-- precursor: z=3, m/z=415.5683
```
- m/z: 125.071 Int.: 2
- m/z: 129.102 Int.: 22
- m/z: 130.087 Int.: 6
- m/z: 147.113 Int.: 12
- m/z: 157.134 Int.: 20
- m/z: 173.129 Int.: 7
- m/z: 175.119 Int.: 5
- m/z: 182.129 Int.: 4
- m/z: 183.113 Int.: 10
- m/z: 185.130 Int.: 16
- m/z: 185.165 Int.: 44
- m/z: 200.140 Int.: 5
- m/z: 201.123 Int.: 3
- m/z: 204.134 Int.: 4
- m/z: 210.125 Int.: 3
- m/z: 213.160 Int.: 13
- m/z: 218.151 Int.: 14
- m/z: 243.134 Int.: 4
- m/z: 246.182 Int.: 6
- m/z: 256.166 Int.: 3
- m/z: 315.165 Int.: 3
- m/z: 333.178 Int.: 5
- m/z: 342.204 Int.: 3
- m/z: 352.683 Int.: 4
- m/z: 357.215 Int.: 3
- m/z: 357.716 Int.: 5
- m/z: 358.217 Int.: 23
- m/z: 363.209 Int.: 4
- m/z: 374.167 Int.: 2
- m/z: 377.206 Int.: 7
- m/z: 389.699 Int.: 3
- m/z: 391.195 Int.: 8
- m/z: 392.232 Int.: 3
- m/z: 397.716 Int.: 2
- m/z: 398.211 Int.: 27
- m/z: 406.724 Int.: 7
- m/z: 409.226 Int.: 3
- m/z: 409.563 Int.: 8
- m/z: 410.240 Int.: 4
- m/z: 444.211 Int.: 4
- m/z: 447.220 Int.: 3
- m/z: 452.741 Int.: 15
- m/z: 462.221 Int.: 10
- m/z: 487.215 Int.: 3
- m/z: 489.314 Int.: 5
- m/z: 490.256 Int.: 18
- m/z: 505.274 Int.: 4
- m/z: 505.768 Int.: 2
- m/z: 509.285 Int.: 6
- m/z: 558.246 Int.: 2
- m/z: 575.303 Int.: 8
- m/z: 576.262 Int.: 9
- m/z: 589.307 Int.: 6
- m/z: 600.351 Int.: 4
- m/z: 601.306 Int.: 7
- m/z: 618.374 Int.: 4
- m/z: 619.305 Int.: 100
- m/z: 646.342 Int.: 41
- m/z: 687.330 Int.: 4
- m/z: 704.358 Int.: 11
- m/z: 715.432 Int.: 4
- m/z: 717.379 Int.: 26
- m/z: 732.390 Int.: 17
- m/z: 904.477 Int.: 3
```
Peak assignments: y1-H2O = 129.102; y8++ = 452.741; y2 = 218.151; y1 = 147.113; y6 = 704.358; y5 = 576.262; precursor-H2O+++ = 409.563; y9++ = 509.285; y1-NH3 = 130.087; a2 = 200.140; y3 = 333.178; y6-NH3 = 687.330; b4-H2O = 410.240; b9-H2O++ = 505.274; y6++ = 352.683; y7++ = 409.226; y8 = 904.477; y2-NH3 = 201.123; b2-H2O = 210.125; y3-H2O = 315.165; y4 = 447.220; b9-NH3++ = 505.768
Peptide call: QVISIKENDAK
Chance of being right: 99%
Mods: none
Precursor mass error: +4.7 ppm
Share of listed intensity explained: 23%
Cleavages seen: 9 of 10
Protein match: tRNA (guanine(10)-N(2))-dimethyltransferase (MMP0149, Q6M0W9)
Position in protein: 254-264
Protein's organism: Methanococcus maripaludis
Measured neutral mass: 1243.683 Da

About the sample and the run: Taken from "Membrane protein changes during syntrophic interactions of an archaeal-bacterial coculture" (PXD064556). The study covers Nitratidesulfovibrio vulgaris str. Hildenborough and Methanococcus maripaludis S2. Experimental condition: treatment: monoculture; material: whole cells; medium: CCMA medium, anaerobic, 37 °C; time: stationary phase. The digest was prepared with trypsin. Acquired on Orbitrap Exploris 480 with HCD.